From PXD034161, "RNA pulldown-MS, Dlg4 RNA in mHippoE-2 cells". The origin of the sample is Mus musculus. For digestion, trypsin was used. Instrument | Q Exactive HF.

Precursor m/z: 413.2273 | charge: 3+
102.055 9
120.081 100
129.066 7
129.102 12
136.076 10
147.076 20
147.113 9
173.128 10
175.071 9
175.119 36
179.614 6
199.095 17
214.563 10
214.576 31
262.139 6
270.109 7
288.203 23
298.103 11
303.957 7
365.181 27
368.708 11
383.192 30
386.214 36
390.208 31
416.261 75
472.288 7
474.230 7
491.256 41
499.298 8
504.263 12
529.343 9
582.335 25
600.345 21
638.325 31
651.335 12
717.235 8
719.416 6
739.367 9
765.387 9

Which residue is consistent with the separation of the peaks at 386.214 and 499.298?
The residue mass of leucine or isoleucine (L/I) is 113.084, which matches the gap of 113.084.

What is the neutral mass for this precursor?
(m/z − 1.00728) × 3 = 1236.660 Da.

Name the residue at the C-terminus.
R = arginine.

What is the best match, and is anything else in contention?
- RQTLTFTTNR (confidence 99%)

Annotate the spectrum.
y1 at 175.119, y3 at 390.208, y4 at 491.256, y5 at 638.325, y6 at 739.367, b3 at 386.214, b4 at 499.298, b5 at 600.345, y4-NH3 at 474.230, b5-H2O at 582.335, immonium F at 120.081

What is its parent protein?
Striated muscle-specific serine/threonine-protein kinase (Speg, Q62407), residues 3223 to 3232.

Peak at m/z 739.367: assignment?
mz=739.367; ion=y6; description=the last 6 residues (TFTTNR), charge 1+

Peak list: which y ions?
y1, y3, y4, y5 and y6.